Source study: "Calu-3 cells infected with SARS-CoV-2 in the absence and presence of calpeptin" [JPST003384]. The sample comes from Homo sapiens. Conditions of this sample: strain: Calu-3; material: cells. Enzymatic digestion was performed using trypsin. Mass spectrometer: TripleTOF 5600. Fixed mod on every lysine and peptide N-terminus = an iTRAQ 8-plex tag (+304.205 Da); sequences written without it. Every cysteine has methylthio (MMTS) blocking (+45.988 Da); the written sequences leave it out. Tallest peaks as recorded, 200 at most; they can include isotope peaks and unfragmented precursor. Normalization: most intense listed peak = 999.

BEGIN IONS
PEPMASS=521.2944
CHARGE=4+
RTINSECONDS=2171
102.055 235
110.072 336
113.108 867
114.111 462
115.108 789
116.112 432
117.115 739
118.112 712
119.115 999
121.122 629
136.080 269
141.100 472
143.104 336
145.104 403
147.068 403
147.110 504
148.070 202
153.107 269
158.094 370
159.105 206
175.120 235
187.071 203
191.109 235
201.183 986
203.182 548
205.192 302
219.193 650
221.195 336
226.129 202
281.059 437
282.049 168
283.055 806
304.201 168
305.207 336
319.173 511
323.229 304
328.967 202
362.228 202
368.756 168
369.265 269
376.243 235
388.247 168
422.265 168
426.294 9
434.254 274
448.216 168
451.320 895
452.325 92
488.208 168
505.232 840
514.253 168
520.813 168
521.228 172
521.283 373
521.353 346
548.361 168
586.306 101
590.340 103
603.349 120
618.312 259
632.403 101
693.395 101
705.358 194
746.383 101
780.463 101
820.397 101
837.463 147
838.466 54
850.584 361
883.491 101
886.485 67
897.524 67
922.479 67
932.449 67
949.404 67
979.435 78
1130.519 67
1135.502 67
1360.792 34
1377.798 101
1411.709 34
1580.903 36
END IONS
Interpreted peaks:
* 175.120 = y1
* 319.173 = y3
* 448.216 = y4
* 505.232 = y5
* 618.312 = y6
* 705.358 = y7
* 949.404 = y9
* 1135.502 = y11
* 369.265 = b1^2
* 850.584 = b2
* 1377.798 = b7
* 158.094 = y1-NH3
* 488.208 = y5-NH3
* 1360.792 = b7-NH3
* 780.463 = b9-H2O^2
* 102.055 = immonium E
* 113.108 = reporter ion
* 114.111 = reporter ion
* 115.108 = reporter ion
* 116.112 = reporter ion
* 117.115 = reporter ion
* 118.112 = reporter ion
* 119.115 = reporter ion
* 121.122 = reporter ion
Candidate peptides:
#1 KIPSVEDSLGEGSR | 0.99
Calculated mass: 2081.1578 Da
Precursor mass error: -4.5 ppm
Share of listed intensity explained: 40%
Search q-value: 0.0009
Protein's organism: Homo sapiens
Order taken from the database: S4-V5, E6-D7, G12-S13